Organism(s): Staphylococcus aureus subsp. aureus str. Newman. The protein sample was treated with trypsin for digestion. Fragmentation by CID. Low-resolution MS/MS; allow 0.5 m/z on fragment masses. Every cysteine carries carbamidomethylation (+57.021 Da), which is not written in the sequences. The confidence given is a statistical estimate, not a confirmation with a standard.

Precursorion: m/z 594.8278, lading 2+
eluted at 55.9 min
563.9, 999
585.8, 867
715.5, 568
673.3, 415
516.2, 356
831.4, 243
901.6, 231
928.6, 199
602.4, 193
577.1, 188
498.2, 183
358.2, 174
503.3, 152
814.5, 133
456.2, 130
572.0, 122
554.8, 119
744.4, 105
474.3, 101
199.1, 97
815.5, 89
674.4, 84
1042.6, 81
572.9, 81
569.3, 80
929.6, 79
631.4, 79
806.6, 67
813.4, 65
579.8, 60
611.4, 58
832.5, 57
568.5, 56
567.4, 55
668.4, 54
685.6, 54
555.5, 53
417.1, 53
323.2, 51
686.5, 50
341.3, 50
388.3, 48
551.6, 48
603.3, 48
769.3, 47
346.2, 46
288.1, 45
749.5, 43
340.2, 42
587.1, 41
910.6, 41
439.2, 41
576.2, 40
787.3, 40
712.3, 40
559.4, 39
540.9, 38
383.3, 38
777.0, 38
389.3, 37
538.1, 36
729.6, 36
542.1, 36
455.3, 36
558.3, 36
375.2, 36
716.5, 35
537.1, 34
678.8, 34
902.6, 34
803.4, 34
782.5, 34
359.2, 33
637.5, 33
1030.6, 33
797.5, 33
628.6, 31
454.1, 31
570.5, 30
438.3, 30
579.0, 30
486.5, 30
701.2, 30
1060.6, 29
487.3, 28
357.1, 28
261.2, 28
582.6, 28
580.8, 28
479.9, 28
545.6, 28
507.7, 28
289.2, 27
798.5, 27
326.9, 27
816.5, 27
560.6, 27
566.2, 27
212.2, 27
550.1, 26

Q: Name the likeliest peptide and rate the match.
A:
1. TGESVIVNEIK: very strong, 99%

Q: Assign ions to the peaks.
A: 389.3 = y3, 503.3 = y4, 602.4 = y5, 715.5 = y6, 814.5 = y7, 901.6 = y8, 1030.6 = y9, 516.2 = y9^2, 288.1 = b3, 375.2 = b4, 474.3 = b5, 1042.6 = b10, 357.1 = b4-H2O, 456.2 = b5-H2O, 569.3 = b6-H2O, 668.4 = b7-H2O, 782.5 = b8-H2O, 358.2 = y6^2 or b4-NH3, 585.8 = prec-H2O^2, 570.5 = b6-H2O 13C, 603.3 = y5 13C, 716.5 = y6 13C, 815.5 = y7 13C, 902.6 = y8 13C

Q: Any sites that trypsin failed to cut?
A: No site was missed.

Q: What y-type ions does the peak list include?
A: y3, y4, y5, y6, y7, y8 and y9.